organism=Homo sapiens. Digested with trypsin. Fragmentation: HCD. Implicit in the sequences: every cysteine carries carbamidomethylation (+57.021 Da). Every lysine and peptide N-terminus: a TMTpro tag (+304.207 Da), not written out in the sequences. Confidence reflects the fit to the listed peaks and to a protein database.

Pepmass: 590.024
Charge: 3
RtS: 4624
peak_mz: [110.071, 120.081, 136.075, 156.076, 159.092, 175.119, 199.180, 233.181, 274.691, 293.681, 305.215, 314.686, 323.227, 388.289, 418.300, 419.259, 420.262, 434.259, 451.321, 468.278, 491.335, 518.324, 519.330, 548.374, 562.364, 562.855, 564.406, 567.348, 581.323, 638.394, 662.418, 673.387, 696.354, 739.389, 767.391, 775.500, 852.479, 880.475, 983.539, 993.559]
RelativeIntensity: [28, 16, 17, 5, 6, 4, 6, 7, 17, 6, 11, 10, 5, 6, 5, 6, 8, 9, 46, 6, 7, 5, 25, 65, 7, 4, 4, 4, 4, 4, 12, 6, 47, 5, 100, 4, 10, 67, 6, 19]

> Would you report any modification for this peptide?
None to report.

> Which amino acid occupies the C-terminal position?
Lysine, i.e. K.

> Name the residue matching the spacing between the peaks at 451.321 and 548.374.
Difference 97.053, in line with proline (P) (residue mass 97.053).

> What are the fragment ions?
451.321 [y1] | 548.374 [y2] | 274.691 [y2++] | 662.418 [y3] | 775.500 [y4] | 434.259 [b1] | 581.323 [b2] | 696.354 [b3] | 767.391 [b4] | 880.475 [b5] | 993.559 [b6] | 852.479 [a5] | 120.081 [immonium F] | 305.215 [whole tag]

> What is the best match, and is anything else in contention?
EFDAILINPK (99%)

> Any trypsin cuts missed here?
None present.

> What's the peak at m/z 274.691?
The peak at m/z 274.691 comes from y2++, that is, the last 2 residues (PK), charge 2+.